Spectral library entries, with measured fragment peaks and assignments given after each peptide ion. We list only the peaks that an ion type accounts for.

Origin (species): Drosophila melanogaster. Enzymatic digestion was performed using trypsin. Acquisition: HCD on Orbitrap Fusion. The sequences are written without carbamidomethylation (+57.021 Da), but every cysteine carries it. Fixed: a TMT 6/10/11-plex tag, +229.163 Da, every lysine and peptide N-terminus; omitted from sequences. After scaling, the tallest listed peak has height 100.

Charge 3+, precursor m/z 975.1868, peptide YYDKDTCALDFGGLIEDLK
120.081	17	immonium F
136.076	8	immonium Y
228.134	6	internal-GGL
230.170	100	tag ion
365.240	8	a1
376.275	46	y1
393.233	13	b1
489.360	70	y2
514.794	4	b4++
556.297	5	b2
572.308	52	b5++
604.386	26	y3
622.832	9	b6++
671.324	34	b3
702.848	26	b7++
715.417	5	y4-H2O
733.430	31	y4
738.366	27	b8++
794.908	12	b9++
846.514	21	y5
852.421	70	b10++
852.922	89	b10++ 13C
925.956	7	b11++
954.468	14	b12++
959.599	9	y6
982.977	23	b13++
983.477	51	b13++ 13C
1016.621	7	y7
1039.519	4	b14++
1040.022	9	b14++ 13C
1073.639	20	y8
1143.607	7	b5
1220.705	24	y9
1335.724	13	y10
1475.714	4	b8
1703.834	7	b10
Estimated confidence: very high

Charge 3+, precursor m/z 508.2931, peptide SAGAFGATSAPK
120.081	51	immonium F
173.092	4	internal-AT
230.169	40	tag ion
237.168	20	y2++
317.201	4	b1
376.275	41	y1
445.263	13	b3
473.329	100	y2
488.302	17	a4
516.298	60	b4
631.397	10	y4
635.372	11	a5
663.367	22	b5
720.388	53	b6
763.428	8	a7
791.427	16	b7
Estimated confidence: very high

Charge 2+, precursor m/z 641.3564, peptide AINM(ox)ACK
230.170	56	tag ion
273.212	9	a1
301.207	24	b1
376.275	20	y1
386.297	7	a2
414.291	11	b2
500.340	9	a3
528.335	12	b3
536.307	6	y2
607.343	10	y3
609.356	100	p-CH4SO++
690.380	10	y4-CH4SO
804.420	12	y5-CH4SO
917.508	10	y6-CH4SO
Estimated confidence: very high